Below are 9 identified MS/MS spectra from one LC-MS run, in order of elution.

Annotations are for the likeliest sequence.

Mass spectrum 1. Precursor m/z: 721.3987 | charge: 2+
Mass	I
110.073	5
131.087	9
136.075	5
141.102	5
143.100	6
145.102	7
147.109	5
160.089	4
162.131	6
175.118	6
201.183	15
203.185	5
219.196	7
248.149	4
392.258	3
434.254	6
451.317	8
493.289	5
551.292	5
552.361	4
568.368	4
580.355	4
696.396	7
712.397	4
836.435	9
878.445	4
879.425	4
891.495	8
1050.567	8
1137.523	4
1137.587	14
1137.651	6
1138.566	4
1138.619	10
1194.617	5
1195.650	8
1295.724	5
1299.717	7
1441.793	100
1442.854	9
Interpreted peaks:
mz,ion
1441.793,parent
836.435,y7
1050.567,y9
891.495,b6
175.118,y1
551.292,y4
493.289,b2
712.397,parent-H2O²⁺
Top hit: (itraq8)-STIGVEFQTR
Assignment confidence: probable
Next best: -

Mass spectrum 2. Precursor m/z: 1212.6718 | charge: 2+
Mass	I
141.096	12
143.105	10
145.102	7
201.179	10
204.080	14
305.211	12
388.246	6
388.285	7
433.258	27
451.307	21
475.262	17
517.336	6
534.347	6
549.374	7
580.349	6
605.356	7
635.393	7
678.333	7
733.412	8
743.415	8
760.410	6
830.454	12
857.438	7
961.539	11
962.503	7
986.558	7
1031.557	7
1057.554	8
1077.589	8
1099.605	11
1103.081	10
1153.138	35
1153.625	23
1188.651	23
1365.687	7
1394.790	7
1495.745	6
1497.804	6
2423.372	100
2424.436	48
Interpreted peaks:
mz,ion
1188.651,b10
305.211,tag ion
830.454,y4
743.415,y3
1057.554,b9-H2O
733.412,b5
1365.687,b12-NH3
605.356,b4
Top hit: (itraq8)-TGAAQVEGGIHGLVSYEK(itraq8)
Assignment confidence: probable
Next best: -

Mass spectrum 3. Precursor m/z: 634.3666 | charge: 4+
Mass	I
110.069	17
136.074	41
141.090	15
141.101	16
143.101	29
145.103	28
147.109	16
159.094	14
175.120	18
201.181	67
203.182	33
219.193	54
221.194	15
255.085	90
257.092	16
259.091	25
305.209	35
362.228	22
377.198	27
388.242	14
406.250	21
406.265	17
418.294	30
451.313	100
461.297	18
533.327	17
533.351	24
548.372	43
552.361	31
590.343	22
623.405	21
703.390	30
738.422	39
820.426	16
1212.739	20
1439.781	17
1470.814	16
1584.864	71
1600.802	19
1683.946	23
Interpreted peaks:
mz,ion
451.313,y1
1584.864,b8
738.422,y4
305.209,tag ion
552.361,y2
418.294,b1
533.351,b4²⁺
1683.946,b9
623.405,y3
1212.739,b5
1470.814,b7
Top hit: (itraq8)-LSQK(itraq8)FEENVLDATK(itraq8)
Assignment confidence: confident
Next best: -

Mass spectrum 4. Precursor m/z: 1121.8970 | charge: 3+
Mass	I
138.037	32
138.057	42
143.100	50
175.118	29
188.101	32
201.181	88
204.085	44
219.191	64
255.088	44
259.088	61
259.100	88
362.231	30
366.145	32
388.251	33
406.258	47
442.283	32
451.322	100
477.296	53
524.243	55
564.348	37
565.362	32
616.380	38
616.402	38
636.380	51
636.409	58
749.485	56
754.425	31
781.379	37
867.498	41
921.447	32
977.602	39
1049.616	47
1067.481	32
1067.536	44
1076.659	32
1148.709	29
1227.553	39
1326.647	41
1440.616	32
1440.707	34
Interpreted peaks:
mz,ion
451.322,y1
636.409,y3
749.485,y4
477.296,b2
406.258,b1
977.602,y6
1227.553,b9
781.379,b5
1076.659,y7
565.362,y2
921.447,b7-H2O
Top hit: (itraq8)-TASC(cam)GGTQC(cam)VNSFGDEQLAVDLLANK(itraq8)
Assignment confidence: probable
Next best: -

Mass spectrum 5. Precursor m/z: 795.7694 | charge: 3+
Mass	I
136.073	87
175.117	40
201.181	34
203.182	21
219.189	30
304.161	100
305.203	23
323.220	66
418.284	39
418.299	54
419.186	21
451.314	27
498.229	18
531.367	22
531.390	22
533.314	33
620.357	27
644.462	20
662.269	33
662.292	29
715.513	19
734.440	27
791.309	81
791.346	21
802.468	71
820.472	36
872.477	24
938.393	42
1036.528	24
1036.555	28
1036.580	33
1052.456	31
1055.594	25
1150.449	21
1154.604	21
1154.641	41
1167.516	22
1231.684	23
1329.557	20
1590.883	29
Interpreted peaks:
mz,ion
418.299,b1
175.117,y1
872.477,y8
1231.684,b9
531.390,b2
1154.604,y11
644.462,b3
715.513,b4
Top hit: (itraq8)-IILATDGDQPGQALAEELAR
Assignment confidence: probable
Next best: -

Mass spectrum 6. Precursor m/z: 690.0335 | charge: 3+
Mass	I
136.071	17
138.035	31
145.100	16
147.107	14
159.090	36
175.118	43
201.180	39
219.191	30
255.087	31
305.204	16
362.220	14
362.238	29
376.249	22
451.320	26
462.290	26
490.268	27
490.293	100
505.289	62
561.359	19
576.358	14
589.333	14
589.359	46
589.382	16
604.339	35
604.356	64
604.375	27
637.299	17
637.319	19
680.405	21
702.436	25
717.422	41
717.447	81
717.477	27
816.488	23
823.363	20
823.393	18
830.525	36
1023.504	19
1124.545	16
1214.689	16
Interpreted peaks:
mz,ion
490.293,b2
589.359,b3
175.118,y1
159.090,immonium W
362.238,b1
462.290,a2
702.436,b4
816.488,b5
561.359,a3
1023.504,y7
637.319,y4
823.393,y5
1124.545,y8
Top hit: (itraq8)-GQVLNQTSLWWFER
Assignment confidence: confident
Next best: -

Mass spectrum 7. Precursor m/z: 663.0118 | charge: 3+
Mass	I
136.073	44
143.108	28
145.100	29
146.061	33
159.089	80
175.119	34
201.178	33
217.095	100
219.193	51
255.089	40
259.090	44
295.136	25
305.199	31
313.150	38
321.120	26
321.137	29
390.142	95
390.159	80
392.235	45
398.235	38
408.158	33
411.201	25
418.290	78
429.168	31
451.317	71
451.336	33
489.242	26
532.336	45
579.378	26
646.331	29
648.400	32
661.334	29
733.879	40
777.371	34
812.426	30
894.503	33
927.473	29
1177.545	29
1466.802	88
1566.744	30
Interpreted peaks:
mz,ion
390.142,b3-H2O
1466.802,y11
451.317,y1
313.150,internal-PGTG
146.061,a1
408.158,b3
894.503,y5
648.400,y3-H2O
579.378,y2
Top hit: (ac)-MFSIPGTGIFNNSQK(itraq8)
Assignment confidence: probable
Next best: -

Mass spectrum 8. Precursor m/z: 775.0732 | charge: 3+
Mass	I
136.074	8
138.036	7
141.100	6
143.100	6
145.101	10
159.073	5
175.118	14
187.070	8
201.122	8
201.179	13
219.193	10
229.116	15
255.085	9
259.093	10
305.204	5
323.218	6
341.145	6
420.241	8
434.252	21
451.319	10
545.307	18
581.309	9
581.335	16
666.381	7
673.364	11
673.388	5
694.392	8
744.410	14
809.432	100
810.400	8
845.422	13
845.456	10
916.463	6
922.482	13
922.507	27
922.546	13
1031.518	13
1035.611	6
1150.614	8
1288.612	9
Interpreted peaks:
mz,ion
809.432,b4
922.507,b5
434.252,b1
545.307,y5
744.410,y7
175.118,y1
1031.518,y10
673.364,y6
845.456,y8
1288.612,y13
187.070,internal-DA
1150.614,b7
1035.611,b6
Top hit: (itraq8)-EFLDLIDAADATAQGEIAR
Assignment confidence: confident
Next best: -

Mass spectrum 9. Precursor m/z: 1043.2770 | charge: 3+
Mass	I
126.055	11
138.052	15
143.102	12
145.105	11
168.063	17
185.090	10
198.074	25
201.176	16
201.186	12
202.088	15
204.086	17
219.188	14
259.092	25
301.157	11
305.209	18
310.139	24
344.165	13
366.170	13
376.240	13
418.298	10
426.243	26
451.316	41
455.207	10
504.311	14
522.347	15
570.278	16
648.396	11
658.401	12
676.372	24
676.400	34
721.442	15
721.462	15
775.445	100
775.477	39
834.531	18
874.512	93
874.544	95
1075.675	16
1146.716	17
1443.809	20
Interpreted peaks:
mz,ion
874.544,b7
451.316,y1
775.477,b6
676.400,b5
1443.809,b12
834.531,y5
1146.716,y9
1075.675,y8
570.278,internal-PETLE
522.347,y2
721.442,y4
504.311,b3
648.396,a5
Top hit: (itraq8)-AGATAVVPETLEPSLQLAAAVLAQAK(itraq8)
Assignment confidence: probable
Next best: -

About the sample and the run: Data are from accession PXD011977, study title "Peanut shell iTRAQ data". The sample comes from Arachis hypogaea. Sample conditions: run type: fraction series; material: shell; extract: high-pH reversed-phase peptide fraction; itraq channels: mixed treatment conditions. For digestion, trypsin was used. Instrument used: TripleTOF 5600.